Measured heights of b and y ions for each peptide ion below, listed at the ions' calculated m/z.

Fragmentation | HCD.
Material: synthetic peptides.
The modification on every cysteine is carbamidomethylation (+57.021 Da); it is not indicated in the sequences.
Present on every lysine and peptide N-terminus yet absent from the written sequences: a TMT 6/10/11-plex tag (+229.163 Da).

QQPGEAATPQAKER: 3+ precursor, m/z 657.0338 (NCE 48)
```
1. 175.119	37 [y1]
2. 304.162	5 [y2]
3. 358.229	94 [b1]
4. 366.732	2 [y4 2+]
5. 430.761	1 [y5 2+]
6. 479.288	19 [y6 2+]
7. 486.287	100 [b2]
8. 529.811	3 [y7 2+]
9. 565.330	1 [y8 2+]
10. 583.340	2 [b3]
11. 600.849	3 [y9 2+]
12. 640.362	18 [b4]
13. 661.419	3 [y3]
14. 693.881	2 [y11 2+]
15. 732.457	6 [y4]
16. 742.407	10 [y12 2+]
17. 769.404	34 [b5]
18. 840.441	17 [b6]
19. 860.515	3 [y5]
20. 897.991	1 [b13 2+]
21. 911.478	7 [b7]
22. 957.568	27 [y6]
23. 1012.526	3 [b8]
24. 1058.616	3 [y7]
25. 1129.653	4 [y8]
26. 1200.690	4 [y9]
27. 1386.754	3 [y11]
28. 1483.807	4 [y12]
```

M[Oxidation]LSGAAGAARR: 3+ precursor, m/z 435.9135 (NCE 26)
```
1. 175.119	100 [y1]
2. 265.662	23 [y5 2+]
3. 301.180	14 [y6 2+]
4. 331.220	5 [y2]
5. 365.209	11 [y8 2+]
6. 377.206	7 [b1]
7. 402.257	15 [y3]
8. 408.725	18 [y9 2+]
9. 465.267	20 [y10 2+]
10. 490.290	11 [b2]
11. 530.316	22 [y5]
12. 566.311	42 [b10 2+]
13. 577.322	8 [b3]
14. 601.353	14 [y6]
15. 634.343	28 [b4]
16. 705.380	43 [b5]
```

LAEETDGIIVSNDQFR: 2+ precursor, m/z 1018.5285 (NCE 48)
```
1. 175.119	84 [y1]
2. 322.187	20 [y2]
3. 343.254	100 [b1]
4. 414.291	61 [b2]
5. 450.246	88 [y3]
6. 543.334	46 [b3]
7. 565.273	9 [y4]
8. 672.377	30 [b4]
9. 679.316	5 [y5]
10. 766.348	7 [y6]
11. 773.424	10 [b5]
12. 865.416	6 [y7]
13. 888.451	40 [b6]
14. 945.473	63 [b7]
15. 978.500	4 [y8]
16. 1058.557	13 [b8]
17. 1148.606	17 [y10]
```

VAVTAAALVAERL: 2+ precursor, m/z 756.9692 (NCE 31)
```
1. 288.203	10 [y2]
2. 329.239	36 [b1]
3. 400.276	22 [b2]
4. 417.246	2 [y3]
5. 488.283	3 [y4]
6. 499.344	20 [b3]
7. 587.351	3 [y5]
8. 600.392	9 [b4]
9. 671.429	7 [b5]
10. 691.422	20 [b12 2+]
11. 700.435	100 [y6]
12. 742.466	6 [b6]
13. 771.472	5 [y7]
14. 813.503	13 [b7]
15. 842.509	7 [y8]
16. 913.547	6 [y9]
17. 926.587	8 [b8]
18. 1014.594	17 [y10]
19. 1025.656	5 [b9]
20. 1096.693	2 [b10]
21. 1113.663	10 [y11]
22. 1184.700	27 [y12]
23. 1225.735	3 [b11]
```

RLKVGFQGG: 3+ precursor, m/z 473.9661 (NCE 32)
```
1. 133.061	58 [y2]
2. 193.639	16 [b1 2+]
3. 261.119	14 [y3]
4. 386.271	6 [b1]
5. 428.810	11 [b3 2+]
6. 478.344	14 [b4 2+]
7. 499.355	11 [b2]
8. 506.855	36 [b5 2+]
9. 580.389	100 [b6 2+]
10. 644.419	81 [b7 2+]
11. 672.929	8 [b8 2+]
12. 1034.620	5 [y8]
```